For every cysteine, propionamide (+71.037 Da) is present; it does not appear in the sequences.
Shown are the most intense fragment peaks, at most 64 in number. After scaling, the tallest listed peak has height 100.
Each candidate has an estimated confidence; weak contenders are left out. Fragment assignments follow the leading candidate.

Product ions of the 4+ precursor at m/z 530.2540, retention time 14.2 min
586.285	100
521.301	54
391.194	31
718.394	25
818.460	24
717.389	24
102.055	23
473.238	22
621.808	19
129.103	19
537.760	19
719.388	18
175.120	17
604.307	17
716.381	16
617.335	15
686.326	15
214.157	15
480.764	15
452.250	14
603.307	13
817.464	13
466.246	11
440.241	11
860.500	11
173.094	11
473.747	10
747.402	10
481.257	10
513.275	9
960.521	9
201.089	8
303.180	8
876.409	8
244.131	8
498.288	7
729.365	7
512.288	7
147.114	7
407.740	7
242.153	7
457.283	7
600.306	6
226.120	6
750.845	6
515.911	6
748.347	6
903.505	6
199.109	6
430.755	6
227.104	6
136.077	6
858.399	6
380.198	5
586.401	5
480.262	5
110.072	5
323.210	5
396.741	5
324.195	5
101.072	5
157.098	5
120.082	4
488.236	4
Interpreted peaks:
175.120  y1 +R
380.198  y6^2+
473.238  y7^2+ +W
537.760  y8^2+ +E
586.285  y9^2+ +P
391.194  y9^3+
621.808  y10^2+ +A
686.326  y11^2+ +E
750.845  y12^2+ +E
201.089  b2 +EA
876.409  b8
600.306  b6-H2O
858.399  b8-H2O
102.055  a1
173.094  a2
101.072  imm Q
Candidate: EAKSTTEEAPEWGNQERR (99%)
Precursor error: +4.5 ppm
Explained intensity: 37%
Backbone bonds with an ion: 9 of 17
Order taken from the database: E1-A2, K3-T6, G13-R17

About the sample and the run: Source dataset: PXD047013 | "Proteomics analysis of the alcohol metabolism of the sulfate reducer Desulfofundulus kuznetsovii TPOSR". Sample origin: Desulfofundulus sp. TPOSR. Proteins were subjected to digestion with trypsin. Instrument: Orbitrap Exploris 480, HCD.